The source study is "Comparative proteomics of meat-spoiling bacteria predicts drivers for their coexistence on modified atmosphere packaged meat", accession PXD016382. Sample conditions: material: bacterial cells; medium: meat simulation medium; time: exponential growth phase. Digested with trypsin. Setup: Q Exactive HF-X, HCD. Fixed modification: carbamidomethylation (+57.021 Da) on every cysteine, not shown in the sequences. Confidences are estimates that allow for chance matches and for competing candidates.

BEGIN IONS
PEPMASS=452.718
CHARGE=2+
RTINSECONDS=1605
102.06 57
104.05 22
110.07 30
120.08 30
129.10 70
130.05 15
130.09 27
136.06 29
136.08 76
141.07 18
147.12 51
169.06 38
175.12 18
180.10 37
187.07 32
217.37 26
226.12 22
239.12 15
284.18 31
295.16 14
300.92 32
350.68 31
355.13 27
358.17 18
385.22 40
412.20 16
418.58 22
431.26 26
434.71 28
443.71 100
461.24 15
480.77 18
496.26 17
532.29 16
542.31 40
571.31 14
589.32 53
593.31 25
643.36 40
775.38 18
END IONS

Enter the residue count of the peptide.
Number of residues: 8.

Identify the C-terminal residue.
K, that is, lysine.

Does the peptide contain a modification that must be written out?
None to report.

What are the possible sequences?
EGEGFTHK (99%)

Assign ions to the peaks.
147.12 = y1; 284.18 = y2; 385.22 = y3; 532.29 = y4; 589.32 = y5; 295.16 = y5^2+; 775.38 = y7; 187.07 = b2; 129.10 = y1-H2O; 130.09 = y1-NH3; 571.31 = y5-H2O; 350.68 = y6-H2O^2+; 169.06 = b2-H2O; 355.13 = b4-H2O; 102.06 = a1; 443.71 = prec-H2O^2+; 239.12 = TH internal; 110.07 = immonium H; 120.08 = immonium F

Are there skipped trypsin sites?
No site was missed.

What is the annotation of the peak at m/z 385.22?
m/z 385.22 corresponds to y3, i.e. the last 3 residues (THK), charge 1+.